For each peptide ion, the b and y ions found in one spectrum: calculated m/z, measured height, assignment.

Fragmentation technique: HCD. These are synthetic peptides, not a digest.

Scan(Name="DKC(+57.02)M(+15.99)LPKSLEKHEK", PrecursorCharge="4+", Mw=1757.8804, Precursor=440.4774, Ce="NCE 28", mz=[147.113, 207.111, 244.129, 271.158, 365.877, 413.214, 505.927, 538.266, 548.311, 551.195], relInt=[37.5, 37.5, 12.5, 25.0, 12.5, 37.5, 100.0, 25.0, 50.0, 12.5], annotation=["y1", "y3 2+", "b2", "y4 2+", "y9 3+", "y3", "y12 3+", "b13 3+", "y9 2+", "b4"])

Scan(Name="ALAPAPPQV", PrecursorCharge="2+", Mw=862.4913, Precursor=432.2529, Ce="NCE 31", mz=[118.086, 185.128, 246.145, 256.166, 343.198, 353.218, 424.255, 440.250, 521.308, 608.340, 679.377], relInt=[22.0, 63.0, 4.0, 12.0, 17.0, 6.0, 17.0, 100.0, 6.0, 6.0, 4.0], annotation=["y1", "b2", "y2", "b3", "y3", "b4", "b5", "y4", "b6", "y6", "y7"])

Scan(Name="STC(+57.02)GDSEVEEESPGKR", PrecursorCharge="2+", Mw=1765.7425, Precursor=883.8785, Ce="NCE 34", mz=[175.119, 189.087, 303.214, 349.118, 360.235, 406.139, 457.288, 515.762, 521.166, 544.320, 608.198, 623.799, 673.363, 681.313, 709.823, 737.241, 789.839, 802.405, 840.362, 931.448, 1030.516, 1159.559, 1246.591, 1361.618, 1418.639, 1578.670], relInt=[44.0, 12.0, 2.0, 4.0, 7.0, 4.0, 60.0, 2.0, 14.0, 67.0, 1.0, 5.0, 40.0, 1.0, 2.0, 5.0, 16.0, 56.0, 5.0, 100.0, 75.0, 33.0, 58.0, 20.0, 46.0, 10.0], annotation=["y1", "b2", "y2", "b3", "y3", "b4", "y4", "y9 2+", "b5", "y5", "b6", "y11 2+", "y6", "y12 2+", "y13 2+", "b7", "y14 2+", "y7", "y15 2+", "y8", "y9", "y10", "y11", "y12", "y13", "y14"])

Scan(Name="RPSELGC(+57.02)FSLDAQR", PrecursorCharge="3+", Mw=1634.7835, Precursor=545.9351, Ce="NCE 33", mz=[175.119, 245.124, 254.161, 292.164, 301.666, 303.178, 320.674, 341.193, 345.182, 374.215, 400.690, 418.717, 470.236, 474.224, 489.242, 517.740, 583.320, 602.326, 640.341, 689.358, 800.372, 836.426, 947.440, 996.457, 1034.472, 1053.478], relInt=[24.0, 2.0, 4.0, 3.0, 3.0, 7.0, 9.0, 3.0, 2.0, 54.0, 10.0, 2.0, 29.0, 4.0, 100.0, 9.0, 23.0, 54.0, 50.0, 86.0, 56.0, 30.0, 10.0, 1.0, 9.0, 2.0], annotation=["y1", "y4 2+", "b2", "b5 2+", "y5 2+", "y2", "b6 2+", "b3", "y6 2+", "y3", "b7 2+", "y7 2+", "b4", "b8 2+", "y4", "b9 2+", "b5", "y5", "b6", "y6", "b7", "y7", "b8", "y8", "b9", "y9"])

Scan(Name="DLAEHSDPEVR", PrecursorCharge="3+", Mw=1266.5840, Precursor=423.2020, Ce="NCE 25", mz=[175.119, 229.118, 250.645, 274.187, 300.155, 403.230, 420.204, 484.725, 500.283, 520.244, 576.786, 615.310, 702.342, 839.401], relInt=[9.0, 15.0, 8.0, 15.0, 2.0, 3.0, 44.0, 9.0, 34.0, 100.0, 3.0, 4.0, 12.0, 3.0], annotation=["y1", "b2", "y4 2+", "y2", "b3", "y3", "y7 2+", "y8 2+", "y4", "y9 2+", "y10 2+", "y5", "y6", "y7"])

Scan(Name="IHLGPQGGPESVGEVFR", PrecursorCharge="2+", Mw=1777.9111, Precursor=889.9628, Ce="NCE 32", mz=[175.119, 251.150, 322.187, 364.234, 421.256, 550.298, 607.320, 646.367, 679.839, 703.389, 706.388, 708.349, 760.410, 764.891, 793.420, 833.421, 922.463, 986.505, 1019.516, 1073.537, 1076.537, 1133.559, 1172.606, 1261.617, 1358.670, 1415.691, 1457.738, 1528.775], relInt=[10.0, 100.0, 4.0, 55.0, 21.0, 1.0, 11.0, 3.0, 17.0, 4.0, 5.0, 13.0, 4.0, 14.0, 12.0, 36.0, 2.0, 2.0, 17.0, 2.0, 18.0, 33.0, 2.0, 4.0, 40.0, 81.0, 2.0, 51.0], annotation=["y1", "b2", "y2", "b3", "y3", "y4", "y5", "b6", "y13 2+", "b7", "y6", "y14 2+", "b8", "y15 2+", "y7", "y16 2+", "y8", "b10", "y9", "b11", "y10", "y11", "b12", "y12", "y13", "y14", "b15", "y15"])

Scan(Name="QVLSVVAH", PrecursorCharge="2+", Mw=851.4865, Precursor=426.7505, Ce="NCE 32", mz=[156.077, 227.114, 228.134, 326.182, 341.218, 425.251, 512.283, 625.367, 724.435], relInt=[100.0, 46.0, 5.0, 19.0, 3.0, 9.0, 27.0, 15.0, 2.0], annotation=["y1", "y2", "b2", "y3", "b3", "y4", "y5", "y6", "y7"])

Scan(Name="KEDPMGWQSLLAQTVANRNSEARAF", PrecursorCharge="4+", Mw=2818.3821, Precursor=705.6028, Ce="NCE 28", mz=[166.086, 237.123, 373.172, 422.687, 464.262, 486.716, 530.232, 568.284, 586.774, 601.265, 617.818, 643.316, 658.286, 668.342, 678.834, 732.371, 767.890, 816.413, 824.432, 844.366, 880.974, 924.490, 972.424, 988.519, 1059.456, 1172.541], relInt=[21.0, 2.0, 8.0, 3.0, 5.0, 4.0, 12.0, 13.0, 7.0, 7.0, 22.0, 8.0, 12.0, 41.0, 6.0, 51.0, 100.0, 7.0, 79.0, 14.0, 16.0, 38.0, 4.0, 5.0, 5.0, 11.0], annotation=["y1", "y2", "b3", "b7 2+", "y4", "b8 2+", "b9 2+", "y10 2+", "b10 2+", "b5", "y11 2+", "b11 2+", "b6", "y12 2+", "b12 2+", "y13 2+", "y14 2+", "y22 3+", "y15 2+", "b7", "y16 2+", "y17 2+", "b8", "y18 2+", "b9", "b10"])

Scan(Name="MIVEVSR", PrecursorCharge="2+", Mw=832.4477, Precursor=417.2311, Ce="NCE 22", mz=[245.132, 262.151, 295.169, 344.200, 351.711, 361.219, 473.243, 490.262, 589.330, 702.414], relInt=[29.0, 2.0, 5.0, 3.0, 2.0, 7.0, 1.0, 21.0, 100.0, 13.0], annotation=["b2", "y2", "y5 2+", "b3", "y6 2+", "y3", "b4", "y4", "y5", "y6"])

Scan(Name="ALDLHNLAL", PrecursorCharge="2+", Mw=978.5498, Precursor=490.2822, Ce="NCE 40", mz=[132.102, 185.128, 203.139, 300.155, 332.674, 413.239, 550.298, 567.325, 664.341, 777.425, 795.436, 848.462], relInt=[76.0, 32.0, 23.0, 23.0, 3.0, 3.0, 38.0, 7.0, 100.0, 26.0, 2.0, 3.0], annotation=["y1", "b2", "y2", "b3", "b6 2+", "b4", "b5", "y5", "b6", "b7", "y7", "b8"])